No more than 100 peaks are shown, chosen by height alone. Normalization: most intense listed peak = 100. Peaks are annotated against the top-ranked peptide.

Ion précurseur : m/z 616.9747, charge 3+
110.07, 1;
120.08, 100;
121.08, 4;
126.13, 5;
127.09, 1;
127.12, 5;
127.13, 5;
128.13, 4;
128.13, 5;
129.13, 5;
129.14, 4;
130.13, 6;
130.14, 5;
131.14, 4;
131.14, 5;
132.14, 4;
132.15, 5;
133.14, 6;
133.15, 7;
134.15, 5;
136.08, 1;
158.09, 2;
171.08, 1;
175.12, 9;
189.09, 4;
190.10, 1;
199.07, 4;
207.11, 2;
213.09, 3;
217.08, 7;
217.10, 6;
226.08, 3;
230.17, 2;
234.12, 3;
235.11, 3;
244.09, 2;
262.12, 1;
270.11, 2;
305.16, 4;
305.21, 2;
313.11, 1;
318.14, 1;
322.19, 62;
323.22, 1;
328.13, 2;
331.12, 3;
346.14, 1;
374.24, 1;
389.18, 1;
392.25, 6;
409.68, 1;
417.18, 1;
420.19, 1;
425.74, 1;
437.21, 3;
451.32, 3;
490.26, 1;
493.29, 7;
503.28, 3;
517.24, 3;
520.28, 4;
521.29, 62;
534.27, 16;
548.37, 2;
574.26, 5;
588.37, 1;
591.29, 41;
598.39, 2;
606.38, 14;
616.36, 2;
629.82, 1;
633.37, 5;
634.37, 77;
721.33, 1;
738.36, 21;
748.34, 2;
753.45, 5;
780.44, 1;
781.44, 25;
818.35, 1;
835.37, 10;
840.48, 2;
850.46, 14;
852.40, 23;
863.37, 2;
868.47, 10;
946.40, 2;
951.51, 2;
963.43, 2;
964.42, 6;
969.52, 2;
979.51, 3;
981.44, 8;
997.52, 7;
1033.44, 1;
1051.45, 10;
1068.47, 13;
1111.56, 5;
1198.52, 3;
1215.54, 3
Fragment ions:
120.08  immonium F
634.37  b3
521.29  b2
322.19  y2
591.29  y5
781.44  b4
852.40  y7
738.36  y6
534.27  y4
606.38  a3
850.46  b5-H2O
1068.47  y9
868.47  b5
1051.45  y9-NH3
835.37  y7-NH3
175.12  y1
981.44  y8
133.15  reporter
997.52  b6
217.08  internal-SE
493.29  a2
964.42  y8-NH3
392.25  b1
217.10  internal-FS-H2O
133.14  reporter
130.13  reporter
753.45  a4
127.13  reporter
126.13  reporter
134.15  reporter
1111.56  b7
130.14  reporter
127.12  reporter
128.13  reporter
574.26  y5-NH3
132.15  reporter
131.14  reporter
129.13  reporter
128.13  reporter
131.14  reporter
129.14  reporter
132.14  reporter
305.16  y2-NH3
189.09  internal-SE-CO
199.07  internal-SE-H2O
121.08  immonium F 13C
234.12  internal-NF-CO
226.08  internal-EN-H2O
503.28  b2-H2O
517.24  y4-NH3
235.11  internal-FS
1198.52  y10-NH3
331.12  internal-SEN
213.09  internal-PD
1215.54  y10
437.21  y3
979.51  b6-H2O
207.11  internal-FS-CO
270.11  internal-GPD
963.43  y8-H2O
158.09  y1-NH3
244.09  internal-EN
305.21  tag ion
969.52  a6
840.48  a5
721.33  y6-NH3
262.12  internal-NF
420.19  y3-NH3
417.18  internal-FGPD
313.11  internal-SEN-H2O
Candidate: [TMTpro]-SEIFSENFGPDFR (99%)
Calculated mass: 1847.9015 Da
Precursor error: +0.4 ppm
Share of listed intensity explained: 93%
Bonds covered: 12 of 12
Measured neutral mass: 1847.902 Da
Order not shown by the fragments: none

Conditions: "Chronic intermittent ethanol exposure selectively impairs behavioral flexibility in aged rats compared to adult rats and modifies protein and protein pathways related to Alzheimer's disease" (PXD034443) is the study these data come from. Source species: Rattus norvegicus. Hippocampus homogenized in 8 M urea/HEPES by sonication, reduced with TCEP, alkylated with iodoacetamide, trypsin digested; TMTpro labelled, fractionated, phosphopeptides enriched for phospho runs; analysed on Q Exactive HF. Sample details: material: hippocampus; time: young adult (8 weeks old at start); tmt mix: ethanol gavage and water gavage rats; fraction: 21. Digestion protease: trypsin. These spectra were measured on Q Exactive HF.